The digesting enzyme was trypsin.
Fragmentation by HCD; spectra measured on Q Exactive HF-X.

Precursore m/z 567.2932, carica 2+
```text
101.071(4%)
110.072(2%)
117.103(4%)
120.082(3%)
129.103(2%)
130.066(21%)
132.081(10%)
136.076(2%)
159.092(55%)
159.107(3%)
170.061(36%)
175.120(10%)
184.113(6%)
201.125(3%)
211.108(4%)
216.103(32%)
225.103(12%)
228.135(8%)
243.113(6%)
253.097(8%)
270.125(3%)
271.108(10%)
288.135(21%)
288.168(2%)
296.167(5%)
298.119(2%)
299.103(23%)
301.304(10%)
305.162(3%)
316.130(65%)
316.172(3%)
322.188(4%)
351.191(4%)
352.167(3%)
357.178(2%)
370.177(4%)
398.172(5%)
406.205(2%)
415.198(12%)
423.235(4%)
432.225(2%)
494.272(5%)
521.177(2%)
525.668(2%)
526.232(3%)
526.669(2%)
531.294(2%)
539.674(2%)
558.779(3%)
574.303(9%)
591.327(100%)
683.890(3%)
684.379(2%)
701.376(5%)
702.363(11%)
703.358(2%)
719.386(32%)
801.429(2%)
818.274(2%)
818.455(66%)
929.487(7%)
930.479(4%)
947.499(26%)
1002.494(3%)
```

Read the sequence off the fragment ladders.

Precursor m/z = 567.2932, charge = 2+, neutral mass = 1132.572 Da.

Take water plus a proton (19.018) as the start and read the y series from the C-terminus:
y1 175.120: +156.102 = R
y2 322.188: +147.068 = F
y3 423.235: +101.047 = T
y4 494.272: +71.037 = A
y5 591.327: +97.055 = P
y6 719.386: +128.059 = Q
y7 818.455: +99.069 = V
y8 947.499: +129.044 = E
Last y -> MH+ (whole peptide): 186.08 = W

b series, reading in from the N-terminus, initial value a proton (1.007):
b2 316.130: +315.123 = a mass that would fit E + W
b3 415.198: +99.068 = V

Spectrum assigned to WEVQPATFR (calc. 1132.567 Da).

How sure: 0.99
Peaks accounted for: 175.120 [y1] | 322.188 [y2] | 423.235 [y3] | 494.272 [y4] | 591.327 [y5] | 296.167 [y5 2+] | 719.386 [y6] | 818.455 [y7] | 947.499 [y8] | 316.130 [b2] | 415.198 [b3] | 305.162 [y2-NH3] | 406.205 [y3-NH3] | 574.303 [y5-NH3] | 701.376 [y6-H2O] | 702.363 [y6-NH3] | 351.191 [y6-H2O 2+] | 801.429 [y7-NH3] | 929.487 [y8-H2O] | 930.479 [y8-NH3] | 298.119 [b2-H2O] | 526.232 [b4-NH3] | 288.135 [a2] | 558.779 [precursor-NH3 2+] | 228.135 [int(VQ)] | 357.178 [int(EVQ)] | 101.071 [Imm-Q] | 120.082 [Imm-F] | 159.092 [Imm-W]